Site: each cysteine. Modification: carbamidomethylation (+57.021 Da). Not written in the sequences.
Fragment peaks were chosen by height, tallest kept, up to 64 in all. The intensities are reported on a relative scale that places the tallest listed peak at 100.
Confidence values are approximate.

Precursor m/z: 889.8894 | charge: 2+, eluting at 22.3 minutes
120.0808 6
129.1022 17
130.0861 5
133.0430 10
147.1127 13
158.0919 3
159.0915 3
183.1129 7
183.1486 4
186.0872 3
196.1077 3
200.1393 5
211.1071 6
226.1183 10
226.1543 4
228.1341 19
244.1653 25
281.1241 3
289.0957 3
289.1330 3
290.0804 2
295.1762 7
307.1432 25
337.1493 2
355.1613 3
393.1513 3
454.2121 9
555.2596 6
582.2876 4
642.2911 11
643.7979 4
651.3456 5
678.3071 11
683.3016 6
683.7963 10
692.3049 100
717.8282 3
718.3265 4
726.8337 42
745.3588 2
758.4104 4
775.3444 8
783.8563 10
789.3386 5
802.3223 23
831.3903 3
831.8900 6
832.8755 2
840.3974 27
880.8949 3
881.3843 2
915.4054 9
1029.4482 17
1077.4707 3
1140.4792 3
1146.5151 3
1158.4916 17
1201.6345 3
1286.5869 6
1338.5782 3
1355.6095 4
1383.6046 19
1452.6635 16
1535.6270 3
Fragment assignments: 147.11 is y1+ +K, 244.17 is y2+ +P, 745.36 is y13++, 290.08 is b2+ +EC, 1535.63 is b13+, 129.10 is y1-H2O+, 130.09 is y1-NH3+, 226.15 is y2-H2O+, 880.89 is precursor-H2O++, 881.38 is precursor-NH3++, 133.04 is C(cam) immonium
Putative peptide: ECCQAEDKGACLLPK, probability 65%

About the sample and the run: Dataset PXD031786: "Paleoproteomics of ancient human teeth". Sample organism: Homo sapiens. Sample details: material: ancient tooth. Digestion of the proteins employed trypsin. Which instrument? Orbitrap Exploris 480.